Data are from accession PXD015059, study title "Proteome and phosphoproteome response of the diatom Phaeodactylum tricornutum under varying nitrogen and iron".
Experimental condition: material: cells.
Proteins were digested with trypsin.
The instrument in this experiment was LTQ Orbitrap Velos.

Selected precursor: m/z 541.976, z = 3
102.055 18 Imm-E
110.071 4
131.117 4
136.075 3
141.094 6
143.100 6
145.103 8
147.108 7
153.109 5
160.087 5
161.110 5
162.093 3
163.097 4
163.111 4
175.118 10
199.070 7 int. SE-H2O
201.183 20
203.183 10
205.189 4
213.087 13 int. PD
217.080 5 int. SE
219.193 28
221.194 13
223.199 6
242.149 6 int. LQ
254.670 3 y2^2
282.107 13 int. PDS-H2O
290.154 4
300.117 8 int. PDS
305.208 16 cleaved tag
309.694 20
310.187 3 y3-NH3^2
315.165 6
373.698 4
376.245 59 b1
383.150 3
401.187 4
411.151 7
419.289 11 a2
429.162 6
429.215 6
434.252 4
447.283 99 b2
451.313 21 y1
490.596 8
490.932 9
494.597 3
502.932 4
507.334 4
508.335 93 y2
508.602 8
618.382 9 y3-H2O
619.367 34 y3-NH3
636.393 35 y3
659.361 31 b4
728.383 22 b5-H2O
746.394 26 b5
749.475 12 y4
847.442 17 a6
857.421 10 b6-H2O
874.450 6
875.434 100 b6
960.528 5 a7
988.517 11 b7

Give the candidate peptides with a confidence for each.
1. (itraq8)-AAPDSELQGK(itraq8) [99%]

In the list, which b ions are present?
b1, b2, b4, b5, b6 and b7.